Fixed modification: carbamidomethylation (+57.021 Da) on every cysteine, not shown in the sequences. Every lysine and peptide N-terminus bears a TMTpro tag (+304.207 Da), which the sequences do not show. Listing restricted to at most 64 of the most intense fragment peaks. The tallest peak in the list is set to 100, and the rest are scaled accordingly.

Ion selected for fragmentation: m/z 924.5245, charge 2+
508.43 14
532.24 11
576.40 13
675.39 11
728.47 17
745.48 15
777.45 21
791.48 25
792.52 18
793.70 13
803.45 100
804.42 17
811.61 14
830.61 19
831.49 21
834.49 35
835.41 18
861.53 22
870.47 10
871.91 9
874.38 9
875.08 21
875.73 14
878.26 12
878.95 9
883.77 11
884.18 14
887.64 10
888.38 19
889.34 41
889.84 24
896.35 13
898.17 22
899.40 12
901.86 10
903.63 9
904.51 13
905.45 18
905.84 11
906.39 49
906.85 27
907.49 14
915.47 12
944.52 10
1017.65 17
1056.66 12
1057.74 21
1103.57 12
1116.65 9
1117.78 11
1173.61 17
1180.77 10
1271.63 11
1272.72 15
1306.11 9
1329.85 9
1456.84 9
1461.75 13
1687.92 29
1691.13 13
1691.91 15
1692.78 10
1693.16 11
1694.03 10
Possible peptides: {"SALVEEAVSVGDLVR": "more likely than not"}
Matched peaks:
576.40 → b3
675.39 → b4
745.48 → y7
905.45 → a6
1103.57 → b8
1173.61 → y11
1271.63 → b10-H2O
1272.72 → y12
1456.84 → y14
1461.75 → b12

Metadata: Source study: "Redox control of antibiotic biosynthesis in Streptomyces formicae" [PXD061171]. The specimen is from Streptomyces formicae. Sample details: material: whole-cell biomass; medium: SFM agar; time: 5 days growth. Protein digestion was performed with trypsin. Spectra from Orbitrap Eclipse, fragmentation method CID. The fragment scans are low resolution (about ±0.5 m/z).